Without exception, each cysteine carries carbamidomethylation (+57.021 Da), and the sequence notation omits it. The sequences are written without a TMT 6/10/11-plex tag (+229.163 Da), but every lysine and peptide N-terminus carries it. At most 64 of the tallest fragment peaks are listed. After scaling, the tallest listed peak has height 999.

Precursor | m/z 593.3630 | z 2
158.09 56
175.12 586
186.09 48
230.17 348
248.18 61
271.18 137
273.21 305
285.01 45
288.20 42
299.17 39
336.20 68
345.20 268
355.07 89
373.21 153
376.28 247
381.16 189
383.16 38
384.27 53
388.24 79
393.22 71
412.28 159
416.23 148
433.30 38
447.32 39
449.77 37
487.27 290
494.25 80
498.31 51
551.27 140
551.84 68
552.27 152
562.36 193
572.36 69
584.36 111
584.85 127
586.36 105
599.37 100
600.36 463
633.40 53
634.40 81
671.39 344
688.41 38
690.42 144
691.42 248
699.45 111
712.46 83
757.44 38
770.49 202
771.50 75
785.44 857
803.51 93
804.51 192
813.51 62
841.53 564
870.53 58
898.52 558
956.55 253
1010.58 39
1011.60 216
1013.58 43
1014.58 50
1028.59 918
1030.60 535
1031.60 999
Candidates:
1. DAAIANLIR	99%
Modifications: only the fixed ones | Calculated monoisotopic mass: 1184.7080 Da | Cleavages seen: 8 of 8 | Protein match: Protein kinase domain-containing protein (CHLRE_17g707800v5, A0A2K3CPE6) | Protein positions: 397-405 | Precursor neutral mass: 1184.711 Da | Order not fixed by the main ion series: none
Marked peaks: 175.12 [y1], 288.20 [y2], 586.36 [y5], 699.45 [y6], 770.49 [y7], 841.53 [y8], 345.20 [b1], 416.23 [b2], 487.27 [b3], 600.36 [b4], 671.39 [b5], 785.44 [b6], 898.52 [b7], 1011.60 [b8], 158.09 [y1-NH3], 271.18 [y2-NH3], 384.27 [y3-NH3], 498.31 [y4-NH3], 388.24 [a2], 572.36 [a4], 757.44 [a6], 870.53 [a7], 584.36 [precursor-H2O++], 584.85 [precursor-NH3++], 186.09 [internal-AN], 299.17 [internal-IAN], 230.17 [cleaved tag]

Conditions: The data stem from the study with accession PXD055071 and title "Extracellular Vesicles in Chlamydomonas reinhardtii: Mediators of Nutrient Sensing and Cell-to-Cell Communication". The biological source of the sample is Chlamydomonas reinhardtii. The sample: material: extracellular vesicles from culture medium. Digestion enzyme: trypsin. These are HCD spectra acquired on Orbitrap Fusion.